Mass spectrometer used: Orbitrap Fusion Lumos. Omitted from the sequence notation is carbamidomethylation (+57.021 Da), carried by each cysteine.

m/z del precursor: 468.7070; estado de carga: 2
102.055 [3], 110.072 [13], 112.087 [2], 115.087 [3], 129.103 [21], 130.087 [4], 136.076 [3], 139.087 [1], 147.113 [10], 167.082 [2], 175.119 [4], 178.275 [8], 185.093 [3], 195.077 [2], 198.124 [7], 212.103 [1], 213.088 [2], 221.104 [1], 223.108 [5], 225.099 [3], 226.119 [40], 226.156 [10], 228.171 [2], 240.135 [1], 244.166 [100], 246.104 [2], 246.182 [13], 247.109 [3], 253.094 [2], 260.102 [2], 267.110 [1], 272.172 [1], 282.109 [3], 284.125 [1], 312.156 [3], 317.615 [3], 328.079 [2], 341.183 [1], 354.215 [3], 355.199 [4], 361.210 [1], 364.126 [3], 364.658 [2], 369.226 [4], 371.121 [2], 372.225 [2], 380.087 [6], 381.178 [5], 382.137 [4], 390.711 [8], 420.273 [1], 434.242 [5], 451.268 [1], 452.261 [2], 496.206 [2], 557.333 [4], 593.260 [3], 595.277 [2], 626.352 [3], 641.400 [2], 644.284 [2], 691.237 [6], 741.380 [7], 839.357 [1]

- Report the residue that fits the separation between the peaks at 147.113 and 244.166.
  The residue mass of proline (P) is 97.053, which matches the gap of 97.053.

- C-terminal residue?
  K, lysine.

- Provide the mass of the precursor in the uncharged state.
  935.399 Da, from (m/z − 1.00728) × 2.

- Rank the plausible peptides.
  PDLAES(+79.97)PK, 99%

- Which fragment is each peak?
  y2 at 244.166, y1-H2O at 129.103, y1 at 147.113, y2-H2O at 226.156, y7-H3PO4 at 741.380, y1-NH3 at 130.087, y6-H3PO4 at 626.352, imm(E) at 102.055, a2 at 185.093, b2 at 213.088, b6-H3PO4 at 595.277, b2-H2O at 195.077, y7 at 839.357

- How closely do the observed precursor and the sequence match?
  Calc. m/z 468.7073, error -0.7 ppm.

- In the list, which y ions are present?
  y1, y2 and y7.